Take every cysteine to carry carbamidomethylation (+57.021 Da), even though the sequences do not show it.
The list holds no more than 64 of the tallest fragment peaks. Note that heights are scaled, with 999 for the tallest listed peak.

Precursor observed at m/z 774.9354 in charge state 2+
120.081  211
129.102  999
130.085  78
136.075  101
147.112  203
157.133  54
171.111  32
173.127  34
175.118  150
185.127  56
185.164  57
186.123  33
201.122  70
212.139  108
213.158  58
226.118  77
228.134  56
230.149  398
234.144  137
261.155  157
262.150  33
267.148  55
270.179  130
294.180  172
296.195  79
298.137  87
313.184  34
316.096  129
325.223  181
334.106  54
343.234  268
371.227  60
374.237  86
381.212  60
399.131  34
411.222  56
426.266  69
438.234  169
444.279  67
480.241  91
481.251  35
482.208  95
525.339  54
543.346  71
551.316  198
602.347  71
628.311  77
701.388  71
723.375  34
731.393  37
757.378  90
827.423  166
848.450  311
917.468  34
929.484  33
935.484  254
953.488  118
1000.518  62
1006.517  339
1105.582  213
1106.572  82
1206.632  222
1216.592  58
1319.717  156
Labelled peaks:
147.112 y1
234.144 y2
381.212 y3
438.234 y4
551.316 y5
848.450 y8
935.484 y9
1006.517 y10
1105.582 y11
1206.632 y12
1319.717 y13
230.149 b2
343.234 b3
444.279 b4
543.346 b5
129.102 y1-H2O
130.085 y1-NH3
917.468 y9-H2O
212.139 b2-H2O
325.223 b3-H2O
426.266 b4-H2O
525.339 b5-H2O
171.111 int VA
173.127 int TV-CO
201.122 int TV
298.137 int PAE
411.222 int PAEL
120.081 imm F
Peptide: TKLTVASPAELGFSK, 99%
Formula: C70H117N17O22 | Calculated mass: 1547.8559 Da | Bonds covered: 11 of 14 | Protein match: Large ribosomal subunit protein eL22 (PTTT1_LOCUS20354, A0A8J9S5Z7) | Protein positions: 57-71 | Protein's organism: Phaeodactylum tricornutum | Observed mass: 1547.856 Da | Stretches of unproven order: T1-K2, P8-E10

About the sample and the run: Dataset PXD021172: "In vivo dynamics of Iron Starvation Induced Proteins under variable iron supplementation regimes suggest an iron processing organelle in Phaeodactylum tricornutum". Source species: Phaeodactylum tricornutum. Sample details: material: cells. The enzyme used for digestion was trypsin. MS used: Q Exactive Plus.